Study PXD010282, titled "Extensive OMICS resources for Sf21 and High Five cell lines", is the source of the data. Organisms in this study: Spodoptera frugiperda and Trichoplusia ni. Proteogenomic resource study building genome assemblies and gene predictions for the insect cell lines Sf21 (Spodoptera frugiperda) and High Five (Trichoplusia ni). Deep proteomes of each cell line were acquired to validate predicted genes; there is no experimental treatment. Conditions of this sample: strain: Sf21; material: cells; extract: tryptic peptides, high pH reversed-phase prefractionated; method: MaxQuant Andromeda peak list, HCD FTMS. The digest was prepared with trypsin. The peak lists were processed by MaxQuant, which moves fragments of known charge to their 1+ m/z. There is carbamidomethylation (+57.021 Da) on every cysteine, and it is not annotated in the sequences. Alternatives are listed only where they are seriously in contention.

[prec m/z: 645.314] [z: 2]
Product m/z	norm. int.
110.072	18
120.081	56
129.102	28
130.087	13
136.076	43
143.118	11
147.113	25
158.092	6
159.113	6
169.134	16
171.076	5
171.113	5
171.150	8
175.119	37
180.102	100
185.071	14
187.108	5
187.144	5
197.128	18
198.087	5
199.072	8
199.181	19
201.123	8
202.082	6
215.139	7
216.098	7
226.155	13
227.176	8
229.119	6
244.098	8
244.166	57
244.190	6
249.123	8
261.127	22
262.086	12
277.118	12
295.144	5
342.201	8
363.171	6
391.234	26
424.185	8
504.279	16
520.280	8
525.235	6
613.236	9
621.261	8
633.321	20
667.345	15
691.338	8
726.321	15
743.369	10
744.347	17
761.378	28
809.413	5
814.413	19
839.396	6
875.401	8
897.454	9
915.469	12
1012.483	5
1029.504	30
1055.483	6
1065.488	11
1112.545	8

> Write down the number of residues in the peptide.
It contains 10 residues.

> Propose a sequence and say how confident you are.
IM(+15.99)NTFFEFPK
Match probability: 99%

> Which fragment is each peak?
147.113 = y1, 244.166 = y2, 391.234 = y3, 520.280 = y4, 667.345 = y5, 814.413 = y6, 915.469 = y7, 1029.504 = y8, 261.127 = b2, 129.102 = y1-H2O, 130.087 = y1-NH3, 226.155 = y2-H2O, 897.454 = y7-H2O, 1012.483 = y8-NH3, 1112.545 = y9-CH4SO, 197.128 = b2-CH4SO, 424.185 = int FFE, 525.235 = int TFFE, 120.081 = immonium F